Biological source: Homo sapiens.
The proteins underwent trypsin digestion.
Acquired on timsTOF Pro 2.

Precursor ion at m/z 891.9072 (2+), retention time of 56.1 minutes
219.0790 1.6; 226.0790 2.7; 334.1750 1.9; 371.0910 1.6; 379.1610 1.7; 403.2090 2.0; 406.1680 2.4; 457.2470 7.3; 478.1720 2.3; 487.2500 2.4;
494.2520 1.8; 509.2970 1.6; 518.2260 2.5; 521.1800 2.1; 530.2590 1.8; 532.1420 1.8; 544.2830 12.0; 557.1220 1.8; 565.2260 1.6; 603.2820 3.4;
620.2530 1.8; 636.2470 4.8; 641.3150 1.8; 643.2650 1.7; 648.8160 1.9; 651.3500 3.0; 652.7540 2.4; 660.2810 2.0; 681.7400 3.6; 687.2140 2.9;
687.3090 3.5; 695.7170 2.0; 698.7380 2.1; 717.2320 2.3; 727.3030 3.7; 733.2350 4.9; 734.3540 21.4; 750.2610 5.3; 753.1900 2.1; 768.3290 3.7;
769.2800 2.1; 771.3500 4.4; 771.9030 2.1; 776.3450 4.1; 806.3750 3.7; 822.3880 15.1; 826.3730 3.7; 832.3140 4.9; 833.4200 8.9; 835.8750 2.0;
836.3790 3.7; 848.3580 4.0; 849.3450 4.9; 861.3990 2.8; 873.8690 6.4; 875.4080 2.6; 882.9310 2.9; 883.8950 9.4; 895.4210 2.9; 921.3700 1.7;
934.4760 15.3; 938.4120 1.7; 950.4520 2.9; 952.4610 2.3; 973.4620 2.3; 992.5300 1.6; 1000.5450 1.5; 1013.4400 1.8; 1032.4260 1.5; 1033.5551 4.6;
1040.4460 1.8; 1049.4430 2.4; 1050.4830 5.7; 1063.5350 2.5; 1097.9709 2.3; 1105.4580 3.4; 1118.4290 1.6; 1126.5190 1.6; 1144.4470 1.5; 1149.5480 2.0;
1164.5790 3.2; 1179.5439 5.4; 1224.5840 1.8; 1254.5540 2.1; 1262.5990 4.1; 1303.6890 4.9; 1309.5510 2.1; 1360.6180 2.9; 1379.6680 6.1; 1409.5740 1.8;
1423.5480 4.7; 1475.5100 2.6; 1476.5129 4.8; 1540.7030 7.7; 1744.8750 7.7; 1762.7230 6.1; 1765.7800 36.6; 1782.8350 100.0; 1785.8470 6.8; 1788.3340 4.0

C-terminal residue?
Arginine, i.e. R.

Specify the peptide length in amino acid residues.
A total of 15 residues.

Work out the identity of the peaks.
226.0790 b2-NH3
406.1680 b3
457.2470 y4
544.2830 y5
733.2350 b6-NH3
734.3540 y6
750.2610 b6
826.3730 y14-NH3 2+
832.3140 b7-NH3
833.4200 y7
849.3450 b7
934.4760 y8
1032.4260 b9-NH3
1033.5551 y9
1049.4430 b9
1262.5990 y11
1309.5510 b11-NH3
1360.6180 y12-NH3
1540.7030 y13

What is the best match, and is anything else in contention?
  NQYDNDVTVW[Trp->Kynurenin]SPQGR | very likely, 90%

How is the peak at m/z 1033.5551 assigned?
At m/z 1033.5551: y9, corresponding to the last 9 residues (VTVWSPQGR), charge 1+.

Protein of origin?
Proteasome subunit alpha type-1 (PSMA1, P25786), residues 4 to 18.

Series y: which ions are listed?
y4, y5, y6, y7, y8, y9, y11 and y13.